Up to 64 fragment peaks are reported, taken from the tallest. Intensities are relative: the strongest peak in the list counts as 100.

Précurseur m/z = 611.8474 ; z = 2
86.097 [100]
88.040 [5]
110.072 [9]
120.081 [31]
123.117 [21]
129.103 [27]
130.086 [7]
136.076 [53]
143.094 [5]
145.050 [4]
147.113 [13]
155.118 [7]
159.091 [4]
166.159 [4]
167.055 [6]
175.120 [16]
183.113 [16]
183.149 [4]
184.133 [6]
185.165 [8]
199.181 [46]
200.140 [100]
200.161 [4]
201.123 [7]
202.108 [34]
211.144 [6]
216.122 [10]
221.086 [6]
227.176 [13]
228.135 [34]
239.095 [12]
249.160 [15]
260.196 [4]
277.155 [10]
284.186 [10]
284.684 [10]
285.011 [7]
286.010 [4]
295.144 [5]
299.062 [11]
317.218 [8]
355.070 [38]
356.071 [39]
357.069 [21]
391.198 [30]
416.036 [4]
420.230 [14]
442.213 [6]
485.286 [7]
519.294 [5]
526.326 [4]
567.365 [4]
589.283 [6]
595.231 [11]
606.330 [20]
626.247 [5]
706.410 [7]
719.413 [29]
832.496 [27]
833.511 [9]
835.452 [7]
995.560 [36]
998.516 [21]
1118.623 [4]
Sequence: NLYIISVCGIK
ID confidence: 99%
Modifications: none
Calculated mass: 1221.6791 Da
Precursor error: +0.9 ppm
Explained intensity: 58%
Bond coverage: 9 of 10
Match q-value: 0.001
From protein: 60S ribosomal protein L23 (Esi_0174_0048, D8LGN4)
Organism: Ectocarpus siliculosus
Residues the ladder does not order: N1-L2
Peak labels:
86.097 [100] = imm L/I
88.040 [5] = none
110.072 [9] = none
120.081 [31] = none
123.117 [21] = none
129.103 [27] = y1-H2O
130.086 [7] = y1-NH3
136.076 [53] = imm Y
143.094 [5] = none
145.050 [4] = none
147.113 [13] = y1
155.118 [7] = none
159.091 [4] = none
166.159 [4] = none
167.055 [6] = none
175.120 [16] = none
183.113 [16] = int(IS-H2O)
183.149 [4] = none
184.133 [6] = none
185.165 [8] = none
199.181 [46] = int(II-CO)
200.140 [100] = a2
200.161 [4] = none
201.123 [7] = int(IS)
202.108 [34] = none
211.144 [6] = none
216.122 [10] = none
221.086 [6] = none
227.176 [13] = int(II)
228.135 [34] = b2
239.095 [12] = none
249.160 [15] = int(LY-CO)
260.196 [4] = y2
277.155 [10] = int(LY)
284.186 [10] = none
284.684 [10] = none
285.011 [7] = none
286.010 [4] = none
295.144 [5] = none
299.062 [11] = none
317.218 [8] = y3
355.070 [38] = none
356.071 [39] = none
357.069 [21] = none
391.198 [30] = b3
416.036 [4] = none
420.230 [14] = y4
442.213 [6] = none
485.286 [7] = none
519.294 [5] = y5
526.326 [4] = none
567.365 [4] = none
589.283 [6] = none
595.231 [11] = none
606.330 [20] = y6
626.247 [5] = none
706.410 [7] = none
719.413 [29] = y7
832.496 [27] = y8
833.511 [9] = none
835.452 [7] = none
995.560 [36] = y9
998.516 [21] = none
1118.623 [4] = none

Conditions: The origin of the sample is Ectocarpus siliculosus. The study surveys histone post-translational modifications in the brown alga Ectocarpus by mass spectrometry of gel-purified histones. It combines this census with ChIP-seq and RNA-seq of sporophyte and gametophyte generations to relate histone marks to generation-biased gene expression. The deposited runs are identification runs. Sample conditions: strain: Ec32; material: histones from isolated nuclei; extract: acid-extracted histones, SDS-PAGE gel band, protease digest. For digestion, trypsin was used. Instrument: Q Exactive HF-X; fragmentation: HCD.